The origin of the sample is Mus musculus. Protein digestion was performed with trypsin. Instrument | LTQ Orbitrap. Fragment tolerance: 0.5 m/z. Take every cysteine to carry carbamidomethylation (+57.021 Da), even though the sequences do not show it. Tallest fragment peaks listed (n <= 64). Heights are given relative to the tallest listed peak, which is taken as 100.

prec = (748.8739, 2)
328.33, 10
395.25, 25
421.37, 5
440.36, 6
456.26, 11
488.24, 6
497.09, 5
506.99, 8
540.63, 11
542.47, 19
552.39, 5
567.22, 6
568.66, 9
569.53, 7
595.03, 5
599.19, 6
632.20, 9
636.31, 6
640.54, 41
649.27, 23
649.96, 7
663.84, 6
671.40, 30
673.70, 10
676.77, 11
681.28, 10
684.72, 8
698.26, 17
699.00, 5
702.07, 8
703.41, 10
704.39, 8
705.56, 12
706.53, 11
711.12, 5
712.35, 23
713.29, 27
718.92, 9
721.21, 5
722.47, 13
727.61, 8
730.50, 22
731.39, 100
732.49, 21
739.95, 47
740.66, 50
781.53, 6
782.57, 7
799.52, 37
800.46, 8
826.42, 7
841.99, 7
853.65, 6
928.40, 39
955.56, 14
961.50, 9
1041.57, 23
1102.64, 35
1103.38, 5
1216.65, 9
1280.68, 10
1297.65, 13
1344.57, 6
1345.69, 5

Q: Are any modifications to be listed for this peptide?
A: Yes, it is modified: a heavy SILAC label on K12.

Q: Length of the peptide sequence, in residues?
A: It has 12 residues.

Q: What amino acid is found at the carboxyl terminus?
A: Lysine (K).

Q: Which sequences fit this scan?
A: AQQQLEQEFNQK(+6) (prob. 0.99)

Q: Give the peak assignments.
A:
y3 +NQK(+6) 395.25
y4 +F 542.47
y5 +E 671.40
y6 +Q 799.52
y7 +E 928.40
y8 +L 1041.57
y10 +QQ 1297.65
y10(2+) 649.27
b3 +AQQ 328.33
b4 +Q 456.26
b6 +LE 698.26
b7 +Q 826.42
b8 +E 955.56
b9 +F 1102.64
b10 +N 1216.65
b11 +Q 1344.57
y6-H2O 781.53
y6-NH3 782.57
y10-NH3 1280.68
y10-H2O(2+) 640.54
b5-NH3 552.39
b6-NH3 681.28
precursor-H2O(2+) 739.95
y6+i 800.46
b11+i 1345.69

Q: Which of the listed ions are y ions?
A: y3, y4, y5, y6, y7, y8 and y10.

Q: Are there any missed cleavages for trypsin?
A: Missed sites: 0.

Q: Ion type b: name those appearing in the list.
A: b3, b4, b6, b7, b8, b9, b10 and b11.